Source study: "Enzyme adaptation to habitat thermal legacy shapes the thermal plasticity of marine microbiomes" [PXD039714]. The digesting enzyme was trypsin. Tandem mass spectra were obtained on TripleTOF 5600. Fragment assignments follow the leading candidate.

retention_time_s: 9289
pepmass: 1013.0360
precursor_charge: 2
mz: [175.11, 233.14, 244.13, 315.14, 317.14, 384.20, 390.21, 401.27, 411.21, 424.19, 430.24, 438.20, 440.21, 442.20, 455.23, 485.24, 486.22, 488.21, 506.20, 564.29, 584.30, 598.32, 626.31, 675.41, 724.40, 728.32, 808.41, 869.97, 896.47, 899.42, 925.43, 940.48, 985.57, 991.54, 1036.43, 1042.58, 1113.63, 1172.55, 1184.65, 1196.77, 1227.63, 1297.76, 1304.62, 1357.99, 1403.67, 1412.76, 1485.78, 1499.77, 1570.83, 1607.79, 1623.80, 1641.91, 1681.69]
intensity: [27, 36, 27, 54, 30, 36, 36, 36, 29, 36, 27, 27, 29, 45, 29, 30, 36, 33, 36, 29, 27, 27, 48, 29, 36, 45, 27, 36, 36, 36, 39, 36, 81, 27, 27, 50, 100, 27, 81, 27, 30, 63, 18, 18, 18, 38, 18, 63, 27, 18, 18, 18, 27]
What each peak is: 1113.63 -> y11; 985.57 -> y9; 1184.65 -> y12; 1297.76 -> y13; 1042.58 -> y10; 728.32 -> b7
Best candidate: DKPASDNIAAGPTTLGDLLR - 90%
Elemental formula: C86H145N25O31; Calculated monoisotopic mass: 2024.0538 Da